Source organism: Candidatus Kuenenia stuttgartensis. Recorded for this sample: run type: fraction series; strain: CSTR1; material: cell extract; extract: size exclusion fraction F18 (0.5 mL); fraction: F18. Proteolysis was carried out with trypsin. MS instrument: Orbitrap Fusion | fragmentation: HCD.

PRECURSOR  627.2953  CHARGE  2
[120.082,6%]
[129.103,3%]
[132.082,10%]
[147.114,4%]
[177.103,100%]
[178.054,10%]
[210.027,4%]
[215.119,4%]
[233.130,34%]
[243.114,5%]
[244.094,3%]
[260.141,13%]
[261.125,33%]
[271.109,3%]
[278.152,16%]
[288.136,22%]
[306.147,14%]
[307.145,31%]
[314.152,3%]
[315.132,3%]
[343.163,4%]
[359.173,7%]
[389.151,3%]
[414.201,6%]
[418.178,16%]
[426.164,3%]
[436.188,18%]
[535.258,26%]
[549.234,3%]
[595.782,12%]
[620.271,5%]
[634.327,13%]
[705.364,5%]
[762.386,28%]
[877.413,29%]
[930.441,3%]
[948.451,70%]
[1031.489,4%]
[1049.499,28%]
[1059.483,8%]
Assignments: 147.114 y1; 307.145 y2; 436.188 y3; 535.258 y4; 634.327 y5; 705.364 y6; 762.386 y7; 877.413 y8; 948.451 y9; 1049.499 y10; 306.147 b2; 549.234 b5; 620.271 b6; 129.103 y1-H2O; 418.178 y3-H2O; 930.441 y9-H2O; 1031.489 y10-H2O; 288.136 b2-H2O; 359.173 b3-H2O; 177.103 a1; 278.152 a2; 244.094 internal ADG; 315.132 internal ADGA; 343.163 internal DGAV; 389.151 internal VEC(+57.02); 120.082 Imm-F
Putative peptide: (+57.02)-FTADGAVVEC(+57.02)K
ID confidence: 80%
Runners-up: none of these, 20%
Neutral mass: 1252.576 Da